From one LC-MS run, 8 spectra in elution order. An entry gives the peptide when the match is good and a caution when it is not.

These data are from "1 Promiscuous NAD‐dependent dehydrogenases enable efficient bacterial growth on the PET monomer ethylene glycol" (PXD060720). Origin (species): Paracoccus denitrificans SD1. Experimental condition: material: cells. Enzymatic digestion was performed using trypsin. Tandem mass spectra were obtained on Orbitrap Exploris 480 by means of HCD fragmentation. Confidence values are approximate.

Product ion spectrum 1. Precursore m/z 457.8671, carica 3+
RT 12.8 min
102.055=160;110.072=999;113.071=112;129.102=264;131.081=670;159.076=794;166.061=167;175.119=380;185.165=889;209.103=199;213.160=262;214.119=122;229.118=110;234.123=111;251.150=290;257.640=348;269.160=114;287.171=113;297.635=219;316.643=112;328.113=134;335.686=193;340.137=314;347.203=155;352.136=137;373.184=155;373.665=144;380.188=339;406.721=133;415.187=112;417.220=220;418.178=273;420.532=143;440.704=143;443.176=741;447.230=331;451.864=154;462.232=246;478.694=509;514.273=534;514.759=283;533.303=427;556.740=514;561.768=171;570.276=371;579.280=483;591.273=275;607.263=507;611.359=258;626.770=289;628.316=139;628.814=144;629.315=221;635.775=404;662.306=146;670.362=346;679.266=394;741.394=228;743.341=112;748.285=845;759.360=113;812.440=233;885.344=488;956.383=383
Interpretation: no reliable match
A peptide near this m/z would explain some peaks: KPIGQSPAEDATR/3 at m/z 457.24, with y1 175.119, y3 347.203, y4 462.232, y5 591.273, y6 662.306, y7 759.360

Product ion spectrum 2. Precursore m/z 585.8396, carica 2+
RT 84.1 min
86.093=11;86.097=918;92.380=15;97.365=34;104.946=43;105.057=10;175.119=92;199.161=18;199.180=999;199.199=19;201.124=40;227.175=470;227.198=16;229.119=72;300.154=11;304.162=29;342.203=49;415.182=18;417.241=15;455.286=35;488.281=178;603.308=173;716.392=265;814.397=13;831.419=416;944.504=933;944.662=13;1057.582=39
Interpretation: ARARLDLAER, 90%
Precursor mass error: +1.5 ppm
Cleavages seen: 5 of 9
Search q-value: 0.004
Marked peaks:
- 86.097: immonium L/I
- 716.392: y6
- 488.281: y4
- 603.308: y5
- 175.119: y1
- 342.203: b6++
- 455.286: b4
- 304.162: y2
- 300.154: int DLA

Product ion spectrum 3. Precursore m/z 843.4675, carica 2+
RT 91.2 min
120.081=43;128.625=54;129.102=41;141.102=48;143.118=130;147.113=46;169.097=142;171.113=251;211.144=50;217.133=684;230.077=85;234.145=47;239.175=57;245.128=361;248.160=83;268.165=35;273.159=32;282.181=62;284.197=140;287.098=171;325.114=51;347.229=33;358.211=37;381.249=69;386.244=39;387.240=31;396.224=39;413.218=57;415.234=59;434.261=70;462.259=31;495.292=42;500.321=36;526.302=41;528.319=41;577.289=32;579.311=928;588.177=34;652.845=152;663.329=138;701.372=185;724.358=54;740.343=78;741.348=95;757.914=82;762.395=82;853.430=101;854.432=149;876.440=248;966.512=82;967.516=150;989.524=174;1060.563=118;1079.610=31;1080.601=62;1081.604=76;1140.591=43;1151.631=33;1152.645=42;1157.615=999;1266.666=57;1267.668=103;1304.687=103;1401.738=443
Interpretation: unknown
A peptide near this m/z would explain some peaks: DNGMDALIIYDDLSK/2 at m/z 841.90, with y1 147.113, b2 230.077, y2 234.145, b3 287.098, y3 347.229, y4 462.259, y6 740.343, y7 853.430, y8 966.512

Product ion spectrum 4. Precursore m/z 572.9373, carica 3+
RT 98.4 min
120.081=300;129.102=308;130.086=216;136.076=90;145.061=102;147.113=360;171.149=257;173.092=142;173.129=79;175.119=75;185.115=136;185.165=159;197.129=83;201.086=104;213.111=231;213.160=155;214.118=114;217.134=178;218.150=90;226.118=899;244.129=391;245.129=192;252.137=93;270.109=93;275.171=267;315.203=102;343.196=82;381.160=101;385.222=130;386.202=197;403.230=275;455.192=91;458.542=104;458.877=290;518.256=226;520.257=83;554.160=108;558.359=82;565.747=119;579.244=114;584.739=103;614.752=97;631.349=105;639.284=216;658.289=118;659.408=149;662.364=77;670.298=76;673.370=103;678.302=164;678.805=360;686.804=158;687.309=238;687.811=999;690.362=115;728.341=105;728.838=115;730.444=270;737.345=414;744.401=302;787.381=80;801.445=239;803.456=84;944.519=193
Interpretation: no confident match

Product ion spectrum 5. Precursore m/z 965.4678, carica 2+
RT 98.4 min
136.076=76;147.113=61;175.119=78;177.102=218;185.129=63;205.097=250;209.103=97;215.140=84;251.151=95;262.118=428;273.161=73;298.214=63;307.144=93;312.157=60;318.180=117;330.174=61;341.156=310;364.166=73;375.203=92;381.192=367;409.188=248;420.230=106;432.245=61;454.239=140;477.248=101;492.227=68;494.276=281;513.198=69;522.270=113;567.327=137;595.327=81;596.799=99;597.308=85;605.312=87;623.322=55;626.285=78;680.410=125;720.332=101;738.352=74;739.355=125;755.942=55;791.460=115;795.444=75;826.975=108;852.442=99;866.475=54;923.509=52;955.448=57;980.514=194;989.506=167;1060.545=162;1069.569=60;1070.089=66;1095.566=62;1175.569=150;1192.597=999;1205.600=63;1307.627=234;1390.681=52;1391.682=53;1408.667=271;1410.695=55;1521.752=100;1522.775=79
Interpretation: unidentified

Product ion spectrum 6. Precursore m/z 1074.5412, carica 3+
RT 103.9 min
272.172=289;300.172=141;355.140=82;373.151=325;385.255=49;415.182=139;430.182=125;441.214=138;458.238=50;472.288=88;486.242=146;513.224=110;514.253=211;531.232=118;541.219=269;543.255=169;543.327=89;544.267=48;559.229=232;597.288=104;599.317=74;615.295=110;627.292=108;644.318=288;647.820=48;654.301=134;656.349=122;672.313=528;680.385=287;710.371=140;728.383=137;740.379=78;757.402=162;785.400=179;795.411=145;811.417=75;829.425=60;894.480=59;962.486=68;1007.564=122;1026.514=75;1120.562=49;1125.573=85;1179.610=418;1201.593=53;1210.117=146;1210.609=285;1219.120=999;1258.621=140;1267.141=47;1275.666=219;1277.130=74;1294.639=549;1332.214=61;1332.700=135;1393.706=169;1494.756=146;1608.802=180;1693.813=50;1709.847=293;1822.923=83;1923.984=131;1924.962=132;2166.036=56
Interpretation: unidentified

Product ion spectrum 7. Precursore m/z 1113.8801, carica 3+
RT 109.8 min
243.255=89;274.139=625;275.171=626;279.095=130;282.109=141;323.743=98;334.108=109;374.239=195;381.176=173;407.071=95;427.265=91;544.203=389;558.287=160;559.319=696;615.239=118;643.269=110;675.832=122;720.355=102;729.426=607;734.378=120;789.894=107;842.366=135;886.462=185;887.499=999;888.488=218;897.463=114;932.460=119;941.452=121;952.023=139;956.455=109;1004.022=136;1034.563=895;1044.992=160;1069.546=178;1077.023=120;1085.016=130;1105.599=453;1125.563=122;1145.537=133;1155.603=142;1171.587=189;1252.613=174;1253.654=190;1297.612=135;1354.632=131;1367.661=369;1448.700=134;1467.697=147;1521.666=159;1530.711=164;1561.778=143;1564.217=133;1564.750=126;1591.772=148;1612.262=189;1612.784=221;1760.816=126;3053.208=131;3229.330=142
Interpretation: unassigned

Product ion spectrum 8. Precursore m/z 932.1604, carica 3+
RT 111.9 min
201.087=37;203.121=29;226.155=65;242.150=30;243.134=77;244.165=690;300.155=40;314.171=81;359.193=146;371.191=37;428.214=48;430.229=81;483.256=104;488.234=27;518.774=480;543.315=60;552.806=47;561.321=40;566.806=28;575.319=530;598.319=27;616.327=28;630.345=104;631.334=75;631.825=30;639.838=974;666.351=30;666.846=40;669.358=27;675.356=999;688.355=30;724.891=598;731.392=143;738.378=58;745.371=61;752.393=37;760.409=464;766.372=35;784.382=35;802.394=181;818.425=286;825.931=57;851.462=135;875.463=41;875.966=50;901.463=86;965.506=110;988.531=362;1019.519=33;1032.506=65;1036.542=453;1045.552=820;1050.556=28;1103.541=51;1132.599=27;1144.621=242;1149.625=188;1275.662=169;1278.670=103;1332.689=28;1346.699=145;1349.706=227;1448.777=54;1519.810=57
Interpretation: VPLGNEQINAIEAVAMVGGLSTSLADPK, 65%; PVLGNEQINAIEAVAMVGGLSTSLADPK, 30%
The peaks leave doubt about the order of one residue pair.
Marked peaks (best match):
- 1045.552: y11
- 244.165: y2
- 1036.542: b10
- 988.531: y10
- 818.425: y8
- 1144.621: y12
- 1349.706: b13
- 1149.625: b11
- 1275.662: y13
- 359.193: y3
- 1346.699: y14
- 731.392: y7
- 851.462: b8
- 965.506: b9
- 630.345: y6
- 1278.670: b12
- 430.229: y4
- 314.171: int AIE
- 243.134: int IE
- 226.155: y2-H2O
- 543.315: y5
- 738.378: b7
- 1519.810: b15
- 1448.777: b14
- 428.214: int NAIE
- 300.155: int EAV
- 201.087: int EA
- 371.191: int EQI
- 1019.519: b10-NH3
- 242.150: int QI
- 1332.689: b13-NH3
- 1132.599: b11-NH3